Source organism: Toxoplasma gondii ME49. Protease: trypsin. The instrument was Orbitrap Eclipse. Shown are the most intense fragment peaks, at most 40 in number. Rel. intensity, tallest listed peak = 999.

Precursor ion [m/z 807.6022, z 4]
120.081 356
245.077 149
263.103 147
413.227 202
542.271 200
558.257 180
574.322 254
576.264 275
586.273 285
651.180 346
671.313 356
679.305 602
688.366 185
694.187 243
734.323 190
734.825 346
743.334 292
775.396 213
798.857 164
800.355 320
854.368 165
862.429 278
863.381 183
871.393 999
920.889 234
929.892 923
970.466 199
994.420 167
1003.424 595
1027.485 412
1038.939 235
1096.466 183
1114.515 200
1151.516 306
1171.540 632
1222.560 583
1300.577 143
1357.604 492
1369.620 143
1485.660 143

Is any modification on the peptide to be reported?
None.

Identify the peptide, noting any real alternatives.
KSVSTANSSSSDAFDEEQGEGSGVAEEEHTR
Conf.: 99%

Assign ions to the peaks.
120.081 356 F immonium
245.077 149 internal DE
263.103 147 internal FD
413.227 202 y3
542.271 200 y4
558.257 180 none
574.322 254 b6
576.264 275 b12^2+
586.273 285 y11^2+
651.180 346 none
671.313 356 y5
679.305 602 y13^2+
688.366 185 b7
694.187 243 none
734.323 190 b15-NH3^2+
734.825 346 y14-NH3^2+
743.334 292 y14^2+
775.396 213 b8
798.857 164 y15-H2O^2+
800.355 320 y6
854.368 165 y7-NH3
862.429 278 b9
863.381 183 none
871.393 999 y7
920.889 234 y17-H2O^2+
929.892 923 y17^2+
970.466 199 y8
994.420 167 y18-H2O^2+
1003.424 595 y18^2+
1027.485 412 y9
1038.939 235 y19^2+
1096.466 183 y20^2+
1114.515 200 y10
1151.516 306 b12
1171.540 632 y11
1222.560 583 b13
1300.577 143 y12
1357.604 492 y13
1369.620 143 b14
1485.660 143 y14

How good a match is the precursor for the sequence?
Expected m/z 807.6015; deviation +0.8 ppm.

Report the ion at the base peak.
Peak m/z 871.393 -> y7: the last 7 residues (AEEEHTR), charge 1+.